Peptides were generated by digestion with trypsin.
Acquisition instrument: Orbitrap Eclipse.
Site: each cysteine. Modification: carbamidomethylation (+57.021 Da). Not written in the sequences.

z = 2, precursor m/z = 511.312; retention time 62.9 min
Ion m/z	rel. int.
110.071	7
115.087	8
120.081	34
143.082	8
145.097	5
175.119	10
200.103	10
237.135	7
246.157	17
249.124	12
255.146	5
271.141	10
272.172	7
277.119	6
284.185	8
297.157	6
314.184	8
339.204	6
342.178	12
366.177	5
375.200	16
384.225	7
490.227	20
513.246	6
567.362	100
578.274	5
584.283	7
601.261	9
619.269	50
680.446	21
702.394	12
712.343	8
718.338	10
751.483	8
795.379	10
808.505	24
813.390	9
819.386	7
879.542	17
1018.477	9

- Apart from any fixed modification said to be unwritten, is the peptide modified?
  No, none to report.

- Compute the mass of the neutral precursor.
  1020.609 Da, from (m/z − 1.00728) × 2.

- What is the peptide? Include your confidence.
  AAAGALPVVPR [99%]

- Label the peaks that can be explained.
  115.09 -> a2, 143.08 -> b2, 175.12 -> y1, 200.10 -> int(AAG), 255.15 -> y2-NH3, 271.14 -> b4, 272.17 -> y2, 284.19 -> y5^2, 314.18 -> a5, 339.20 -> int(GALP), 342.18 -> b5, 567.36 -> y5, 680.45 -> y6, 751.48 -> y7, 808.51 -> y8, 879.54 -> y9
Looks chimeric with: FEVHAQTVEDEAR/3 at m/z 510.91, with 246.16 -> y2, 277.12 -> b2, 375.20 -> y3, 490.23 -> y4, 513.25 -> b4, 584.28 -> b5, 619.27 -> y5, 712.34 -> b6, 718.34 -> y6, 813.39 -> b7, 819.39 -> y7, 1018.48 -> y9